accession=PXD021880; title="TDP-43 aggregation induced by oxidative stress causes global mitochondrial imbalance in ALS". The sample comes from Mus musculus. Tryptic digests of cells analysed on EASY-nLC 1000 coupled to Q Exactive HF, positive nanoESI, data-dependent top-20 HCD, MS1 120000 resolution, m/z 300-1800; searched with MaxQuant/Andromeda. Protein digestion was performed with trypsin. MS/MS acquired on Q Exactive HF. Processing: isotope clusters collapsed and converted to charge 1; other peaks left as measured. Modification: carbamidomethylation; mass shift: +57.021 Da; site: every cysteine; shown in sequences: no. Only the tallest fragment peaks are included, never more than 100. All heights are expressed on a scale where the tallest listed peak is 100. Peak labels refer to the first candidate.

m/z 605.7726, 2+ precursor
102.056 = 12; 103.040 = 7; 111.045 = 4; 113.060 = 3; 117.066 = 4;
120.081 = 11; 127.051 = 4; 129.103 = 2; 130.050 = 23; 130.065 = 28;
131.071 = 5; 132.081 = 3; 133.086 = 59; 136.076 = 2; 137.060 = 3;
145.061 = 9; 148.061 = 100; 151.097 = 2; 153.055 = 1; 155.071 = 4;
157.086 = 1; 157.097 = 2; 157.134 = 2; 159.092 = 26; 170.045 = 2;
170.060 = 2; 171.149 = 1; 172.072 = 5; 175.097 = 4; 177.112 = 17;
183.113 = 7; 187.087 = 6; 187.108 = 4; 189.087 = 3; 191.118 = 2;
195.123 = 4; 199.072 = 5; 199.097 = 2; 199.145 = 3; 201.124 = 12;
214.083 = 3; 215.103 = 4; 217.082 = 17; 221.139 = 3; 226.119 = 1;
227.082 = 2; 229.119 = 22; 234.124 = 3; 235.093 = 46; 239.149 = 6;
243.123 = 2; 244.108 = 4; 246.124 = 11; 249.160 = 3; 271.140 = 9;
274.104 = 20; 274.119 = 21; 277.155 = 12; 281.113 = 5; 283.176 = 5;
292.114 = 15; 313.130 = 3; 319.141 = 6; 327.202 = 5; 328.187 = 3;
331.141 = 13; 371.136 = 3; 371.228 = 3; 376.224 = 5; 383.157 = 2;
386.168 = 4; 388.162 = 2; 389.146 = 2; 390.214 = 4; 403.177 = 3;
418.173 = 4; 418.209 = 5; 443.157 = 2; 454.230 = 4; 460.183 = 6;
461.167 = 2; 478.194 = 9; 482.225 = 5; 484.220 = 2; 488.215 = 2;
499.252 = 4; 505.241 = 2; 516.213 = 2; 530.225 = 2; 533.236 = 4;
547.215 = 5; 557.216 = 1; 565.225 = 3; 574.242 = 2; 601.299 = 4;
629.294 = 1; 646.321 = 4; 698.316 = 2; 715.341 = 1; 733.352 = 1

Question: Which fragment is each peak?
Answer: 102.056 (imm(E)) | 117.066 (int. GS-CO) | 120.081 (imm(F)) | 127.051 (int. GS-H2O) | 129.103 (int. VG-CO) | 130.050 (y1-H2O) | 145.061 (int. GS) | 148.061 (y1) | 157.097 (int. VG) | 159.092 (imm(W)) | 172.072 (int. GN) | 187.108 (int. DV-CO) | 201.124 (a2) | 215.103 (int. DV) | 217.082 (y2-H2O) | 229.119 (b2) | 235.093 (y2) | 244.108 (int. WG) | 246.124 (int. SW-CO) | 271.140 (int. VGN) | 274.104 (y3-H2O) | 274.119 (int. SW) | 292.114 (y3) | 313.130 (int. SWG-H2O) | 319.141 (int. GNF) | 328.187 (b3) | 331.141 (int. SWG) | 386.168 (int. DVGN) | 418.173 (int. SWGS) | 418.209 (int. VGNF) | 460.183 (y4-H2O) | 478.194 (y4) | 482.225 (b5-NH3) | 499.252 (b5) | 547.215 (y5-H2O) | 565.225 (y5) | 629.294 (b6-NH3) | 646.321 (b6) | 715.341 (b7-H2O) | 733.352 (b7)

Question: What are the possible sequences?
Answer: LDVGNFSWGSE
Assignment confidence: 99%

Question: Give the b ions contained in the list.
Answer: b2, b3, b5, b6 and b7.

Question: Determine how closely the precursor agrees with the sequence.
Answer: Against the calculated m/z of 605.7724, the error is +0.4 ppm.

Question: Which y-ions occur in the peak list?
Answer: y1, y2, y3, y4 and y5.